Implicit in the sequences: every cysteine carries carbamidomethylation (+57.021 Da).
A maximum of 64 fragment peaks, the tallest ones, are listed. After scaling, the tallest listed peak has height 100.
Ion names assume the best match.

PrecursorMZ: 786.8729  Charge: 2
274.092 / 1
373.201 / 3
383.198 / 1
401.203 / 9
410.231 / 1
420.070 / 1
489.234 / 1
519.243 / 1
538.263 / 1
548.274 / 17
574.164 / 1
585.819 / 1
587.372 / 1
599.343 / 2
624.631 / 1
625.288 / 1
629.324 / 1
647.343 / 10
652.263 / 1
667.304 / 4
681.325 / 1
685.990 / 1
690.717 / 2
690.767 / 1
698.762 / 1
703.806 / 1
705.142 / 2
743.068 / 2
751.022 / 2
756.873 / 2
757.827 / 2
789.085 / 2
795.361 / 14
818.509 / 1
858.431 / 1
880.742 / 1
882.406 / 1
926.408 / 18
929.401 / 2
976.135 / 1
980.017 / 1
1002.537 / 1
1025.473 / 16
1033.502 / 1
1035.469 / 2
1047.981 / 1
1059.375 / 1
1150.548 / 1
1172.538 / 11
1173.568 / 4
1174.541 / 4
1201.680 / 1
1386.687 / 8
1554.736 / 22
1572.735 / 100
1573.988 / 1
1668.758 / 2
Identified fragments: 538.263 y4 | 667.304 y5 +E | 795.361 y6 +Q | 926.408 y7 +M | 1025.473 y8 +V | 1172.538 y9 +F | 1386.687 y10 +K[+86.0368] | 401.203 b3 +GEK[+86.0368] | 548.274 b4 +F | 647.343 b5 +V | 1035.469 b8 +MQE | 383.198 b3-H2O | 629.324 b5-H2O | 1572.735 prec
What it could be:
1. GEK[+86.0368]FVMQEEFSR (90%)
Mods: hydroxyisobutyrylation on K3
Monoisotopic mass: 1571.7290 Da
Precursor error: +1.4 ppm
Intensity explained: 71%
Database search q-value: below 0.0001
Taxon: Mus musculus

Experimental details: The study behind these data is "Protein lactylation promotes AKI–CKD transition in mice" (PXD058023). The sample under study is from Mus musculus. The study asks whether protein lactylation drives the transition from acute kidney injury to chronic kidney disease in mice. Severe and moderate ischemic AKI models (35 or 25 min bilateral renal ischemia) were compared, and the lactylome of kidney tissue was profiled over time after injury. The proteins underwent trypsin digestion. Instrument | timsTOF Pro. The software merged each recognised isotope cluster into one peak at charge 1.